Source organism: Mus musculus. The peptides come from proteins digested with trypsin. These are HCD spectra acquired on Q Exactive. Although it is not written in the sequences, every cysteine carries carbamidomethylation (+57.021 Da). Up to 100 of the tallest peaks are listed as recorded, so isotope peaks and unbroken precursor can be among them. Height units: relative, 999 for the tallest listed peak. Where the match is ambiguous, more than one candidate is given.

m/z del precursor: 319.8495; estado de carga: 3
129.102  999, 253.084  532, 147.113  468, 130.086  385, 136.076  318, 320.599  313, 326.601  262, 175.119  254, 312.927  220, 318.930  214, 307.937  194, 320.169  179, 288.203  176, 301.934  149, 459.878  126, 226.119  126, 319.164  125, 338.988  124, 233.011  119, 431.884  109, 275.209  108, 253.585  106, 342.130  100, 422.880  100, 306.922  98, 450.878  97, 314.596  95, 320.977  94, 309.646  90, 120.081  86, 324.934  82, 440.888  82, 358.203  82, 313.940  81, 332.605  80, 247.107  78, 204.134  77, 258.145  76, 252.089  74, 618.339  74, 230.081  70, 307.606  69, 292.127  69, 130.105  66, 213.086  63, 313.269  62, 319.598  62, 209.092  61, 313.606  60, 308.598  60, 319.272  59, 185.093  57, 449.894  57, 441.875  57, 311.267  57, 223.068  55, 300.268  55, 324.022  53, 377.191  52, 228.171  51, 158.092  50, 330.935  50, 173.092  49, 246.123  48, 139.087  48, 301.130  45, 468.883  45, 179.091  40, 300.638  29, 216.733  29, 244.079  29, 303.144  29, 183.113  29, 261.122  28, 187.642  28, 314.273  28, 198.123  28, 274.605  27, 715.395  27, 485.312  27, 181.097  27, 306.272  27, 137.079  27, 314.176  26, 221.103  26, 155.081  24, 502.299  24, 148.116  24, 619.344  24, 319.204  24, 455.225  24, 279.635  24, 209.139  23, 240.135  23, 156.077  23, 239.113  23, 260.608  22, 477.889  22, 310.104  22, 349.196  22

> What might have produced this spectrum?
  KNPDEVKK (confidence 99%)

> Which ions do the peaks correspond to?
y1-H2O at 129.102 | y1-NH3 at 130.086 | y1-H2O M+1 at 130.105 | y1 at 147.113 | y1 M+1 at 148.116 | y3²⁺ at 187.642 | b2-NH3 at 226.119 | y2 at 275.209 | prec-NH3³⁺ at 314.176 | y6-H2O²⁺ at 349.196 | y6²⁺ at 358.203 | b4 at 455.225 | y4-H2O at 485.312 | y5 at 618.339 | y5 M+1 at 619.344 | y6 at 715.395

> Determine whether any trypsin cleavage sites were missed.
After K1 and K7; 2 in total.